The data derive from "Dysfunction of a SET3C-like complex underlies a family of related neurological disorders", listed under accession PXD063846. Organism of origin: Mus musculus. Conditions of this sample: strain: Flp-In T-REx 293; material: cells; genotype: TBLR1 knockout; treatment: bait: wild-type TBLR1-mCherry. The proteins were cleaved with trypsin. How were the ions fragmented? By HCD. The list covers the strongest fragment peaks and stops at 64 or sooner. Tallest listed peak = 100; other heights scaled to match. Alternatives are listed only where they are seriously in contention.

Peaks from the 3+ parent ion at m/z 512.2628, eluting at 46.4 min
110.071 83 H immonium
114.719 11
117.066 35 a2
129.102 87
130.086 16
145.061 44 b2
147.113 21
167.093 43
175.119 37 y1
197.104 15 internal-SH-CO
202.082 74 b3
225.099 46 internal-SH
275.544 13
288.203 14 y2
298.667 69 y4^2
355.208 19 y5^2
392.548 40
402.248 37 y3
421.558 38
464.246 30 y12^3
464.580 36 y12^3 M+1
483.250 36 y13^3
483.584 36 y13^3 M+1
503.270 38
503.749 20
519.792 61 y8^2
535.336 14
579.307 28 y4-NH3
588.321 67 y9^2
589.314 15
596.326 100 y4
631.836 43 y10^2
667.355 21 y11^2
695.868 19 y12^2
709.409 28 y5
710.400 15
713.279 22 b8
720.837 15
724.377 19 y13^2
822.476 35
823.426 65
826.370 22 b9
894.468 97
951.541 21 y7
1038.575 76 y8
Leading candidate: SGGASHSELIH(cam)NLR (90%)
Calculated monoisotopic mass: 1533.7648 Da
Mass error: +1.2 ppm
Share of listed intensity explained: 66%
Backbone bonds with an ion: 13 of 13
Observed mass: 1533.767 Da
Order taken from the database: none